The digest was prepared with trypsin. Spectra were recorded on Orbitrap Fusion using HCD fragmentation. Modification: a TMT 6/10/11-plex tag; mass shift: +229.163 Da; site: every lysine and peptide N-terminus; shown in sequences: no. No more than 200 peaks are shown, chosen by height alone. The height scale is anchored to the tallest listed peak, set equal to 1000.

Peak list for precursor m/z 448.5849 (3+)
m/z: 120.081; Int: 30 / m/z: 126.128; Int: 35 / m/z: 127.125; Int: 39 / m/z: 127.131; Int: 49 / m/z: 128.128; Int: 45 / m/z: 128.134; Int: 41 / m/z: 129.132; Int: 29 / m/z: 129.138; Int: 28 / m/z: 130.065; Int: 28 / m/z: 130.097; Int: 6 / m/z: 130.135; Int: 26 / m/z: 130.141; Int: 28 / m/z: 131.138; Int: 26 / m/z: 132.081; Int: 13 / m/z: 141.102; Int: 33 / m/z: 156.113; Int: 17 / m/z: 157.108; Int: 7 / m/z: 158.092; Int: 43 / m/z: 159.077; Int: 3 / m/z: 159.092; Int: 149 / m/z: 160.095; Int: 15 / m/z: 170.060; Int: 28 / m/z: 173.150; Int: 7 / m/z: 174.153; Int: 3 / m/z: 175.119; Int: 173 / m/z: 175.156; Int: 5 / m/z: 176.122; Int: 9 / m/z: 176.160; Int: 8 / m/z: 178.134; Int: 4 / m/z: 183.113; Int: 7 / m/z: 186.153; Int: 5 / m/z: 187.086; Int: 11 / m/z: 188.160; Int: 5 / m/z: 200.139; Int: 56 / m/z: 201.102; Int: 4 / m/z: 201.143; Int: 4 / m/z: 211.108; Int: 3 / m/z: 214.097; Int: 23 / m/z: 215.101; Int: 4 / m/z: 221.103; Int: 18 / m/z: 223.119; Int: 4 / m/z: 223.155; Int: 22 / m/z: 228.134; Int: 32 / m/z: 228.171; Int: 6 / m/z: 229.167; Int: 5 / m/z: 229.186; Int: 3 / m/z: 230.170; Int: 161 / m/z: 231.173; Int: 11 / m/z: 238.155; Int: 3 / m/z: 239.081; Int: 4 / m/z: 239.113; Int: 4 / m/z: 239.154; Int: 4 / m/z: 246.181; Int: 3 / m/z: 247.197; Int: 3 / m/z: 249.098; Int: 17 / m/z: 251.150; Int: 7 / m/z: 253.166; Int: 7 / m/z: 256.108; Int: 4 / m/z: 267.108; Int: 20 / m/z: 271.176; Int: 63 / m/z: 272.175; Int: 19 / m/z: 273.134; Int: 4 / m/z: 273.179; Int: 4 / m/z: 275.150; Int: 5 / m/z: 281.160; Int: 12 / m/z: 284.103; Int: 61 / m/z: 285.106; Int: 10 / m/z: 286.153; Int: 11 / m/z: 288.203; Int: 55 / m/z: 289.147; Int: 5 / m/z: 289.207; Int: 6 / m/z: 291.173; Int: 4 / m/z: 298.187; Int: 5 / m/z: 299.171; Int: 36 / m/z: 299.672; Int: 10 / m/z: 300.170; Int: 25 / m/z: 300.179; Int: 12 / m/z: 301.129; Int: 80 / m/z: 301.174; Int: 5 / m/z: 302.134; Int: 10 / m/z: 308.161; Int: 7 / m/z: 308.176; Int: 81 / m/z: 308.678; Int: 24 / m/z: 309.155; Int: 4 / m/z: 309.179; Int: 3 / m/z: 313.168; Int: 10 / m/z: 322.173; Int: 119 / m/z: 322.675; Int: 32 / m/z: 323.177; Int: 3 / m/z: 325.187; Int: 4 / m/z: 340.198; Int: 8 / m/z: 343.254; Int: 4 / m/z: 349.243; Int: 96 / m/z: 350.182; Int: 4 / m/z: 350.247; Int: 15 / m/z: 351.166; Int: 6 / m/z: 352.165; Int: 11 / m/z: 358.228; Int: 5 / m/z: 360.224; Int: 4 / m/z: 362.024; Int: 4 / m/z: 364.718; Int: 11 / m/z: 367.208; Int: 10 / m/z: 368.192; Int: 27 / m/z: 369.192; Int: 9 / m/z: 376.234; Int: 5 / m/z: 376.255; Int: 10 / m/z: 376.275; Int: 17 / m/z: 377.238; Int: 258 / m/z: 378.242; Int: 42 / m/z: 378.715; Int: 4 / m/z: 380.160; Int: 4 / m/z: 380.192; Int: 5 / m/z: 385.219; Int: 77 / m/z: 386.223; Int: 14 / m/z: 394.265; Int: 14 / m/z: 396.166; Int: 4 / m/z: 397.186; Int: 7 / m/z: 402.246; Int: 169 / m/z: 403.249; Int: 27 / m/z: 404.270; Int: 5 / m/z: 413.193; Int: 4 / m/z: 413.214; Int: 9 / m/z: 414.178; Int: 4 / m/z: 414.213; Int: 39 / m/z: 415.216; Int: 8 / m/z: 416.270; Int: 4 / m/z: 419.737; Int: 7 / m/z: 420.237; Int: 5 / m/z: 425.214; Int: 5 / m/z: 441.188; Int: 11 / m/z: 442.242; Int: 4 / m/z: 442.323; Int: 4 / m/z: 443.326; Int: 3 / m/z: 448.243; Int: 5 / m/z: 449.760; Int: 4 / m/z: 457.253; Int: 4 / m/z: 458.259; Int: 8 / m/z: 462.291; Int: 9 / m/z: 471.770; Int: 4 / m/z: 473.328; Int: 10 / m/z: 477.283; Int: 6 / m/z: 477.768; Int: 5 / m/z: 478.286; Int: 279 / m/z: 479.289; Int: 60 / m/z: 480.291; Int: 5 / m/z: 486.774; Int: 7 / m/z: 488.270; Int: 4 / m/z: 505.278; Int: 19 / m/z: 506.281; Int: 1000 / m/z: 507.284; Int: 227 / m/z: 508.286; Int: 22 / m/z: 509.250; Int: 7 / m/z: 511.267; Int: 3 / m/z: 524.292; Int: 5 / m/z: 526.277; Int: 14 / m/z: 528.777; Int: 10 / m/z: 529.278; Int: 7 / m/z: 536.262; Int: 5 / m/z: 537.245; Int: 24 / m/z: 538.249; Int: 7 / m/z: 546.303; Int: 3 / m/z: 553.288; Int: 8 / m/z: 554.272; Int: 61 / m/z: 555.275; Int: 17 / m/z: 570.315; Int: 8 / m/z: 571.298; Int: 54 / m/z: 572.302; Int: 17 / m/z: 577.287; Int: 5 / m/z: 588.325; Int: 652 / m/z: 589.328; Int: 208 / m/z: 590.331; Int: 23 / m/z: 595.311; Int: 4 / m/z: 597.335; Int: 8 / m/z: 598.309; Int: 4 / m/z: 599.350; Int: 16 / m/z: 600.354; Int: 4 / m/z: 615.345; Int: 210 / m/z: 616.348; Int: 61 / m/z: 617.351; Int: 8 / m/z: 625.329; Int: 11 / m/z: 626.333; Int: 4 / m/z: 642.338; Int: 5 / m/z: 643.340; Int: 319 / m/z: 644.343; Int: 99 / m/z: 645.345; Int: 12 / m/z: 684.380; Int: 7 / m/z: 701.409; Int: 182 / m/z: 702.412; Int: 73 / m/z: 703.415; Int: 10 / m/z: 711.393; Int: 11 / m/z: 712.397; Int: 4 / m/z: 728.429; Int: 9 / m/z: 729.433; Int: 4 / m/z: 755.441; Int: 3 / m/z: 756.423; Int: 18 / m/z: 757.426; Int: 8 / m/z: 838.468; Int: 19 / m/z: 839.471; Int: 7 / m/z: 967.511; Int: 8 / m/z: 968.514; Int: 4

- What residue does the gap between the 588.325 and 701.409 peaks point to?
  It works out to 113.084, which fits leucine or isoleucine (L/I) (residue mass 113.084).

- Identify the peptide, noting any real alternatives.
  1) FEHIWNLR (confident, 99%)

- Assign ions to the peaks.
  b2 506.281, y4 588.325, b3 643.340, a2 478.286, b1 377.238, b2 isotope 507.284, a3 615.345, y4 isotope 589.328, y5 701.409, y1 175.119, y3 402.246, whole tag 230.170, immonium W 159.092, b3(2+) 322.173, b3 isotope 644.343, a1 349.243, internal-WN 301.129, y3-NH3 385.219, y5 isotope 702.412, y2-NH3 271.176, a3 isotope 616.348, a2 isotope 479.289, internal-NL-CO 200.139, y2 288.203, y4-NH3 571.298, reporter ion 127.131, reporter ion 128.128, y1-NH3 158.092, b1 isotope 378.242, reporter ion 128.134, internal-IWN 414.213, reporter ion 127.125, reporter ion 126.128, b3(2+) isotope 322.675, internal-NL 228.134, immonium F 120.081, reporter ion 129.132, reporter ion 130.141, reporter ion 129.138, y3 isotope 403.249, reporter ion 131.138, reporter ion 130.135, internal-IW 300.170, y4 2nd isotope 590.331, b2 2nd isotope 508.286, internal-HI-CO 223.155, internal-EH 267.108, y6 838.468, internal-IW-CO 272.175, b4 756.423, y4-NH3 isotope 572.302, internal-EH-H2O 249.098, a1 isotope 350.247, immonium W isotope 160.095, y3-NH3 isotope 386.223, b3 2nd isotope 645.345, whole tag isotope 231.173, y4-NH3(2+) 286.153, b3-H2O 625.329, y5 2nd isotope 703.415, b3-H2O(2+) 313.168, b6(2+) 528.777, internal-WN isotope 302.134, a4 728.429, y1 isotope 176.122, internal-IWN isotope 415.216, y4-H2O 570.315, b4 isotope 757.426, a3 2nd isotope 617.351, y7 967.511, internal-HI 251.150, y6 isotope 839.471, b6(2+) isotope 529.278, y5-NH3 684.380, y6(2+) 419.737, y1-H2O 157.108, y2 isotope 289.207, y6(2+) isotope 420.237, a2 2nd isotope 480.291, internal-EHI 380.192, internal-IW isotope 301.174, b4(2+) 378.715, internal-NL-CO isotope 201.143, internal-EH-CO 239.113, y7 isotope 968.514, internal-WN-CO 273.134, a4 isotope 729.433, internal-IW-CO isotope 273.179, b2-H2O 488.270, b3-H2O isotope 626.333, y7(3+) 323.177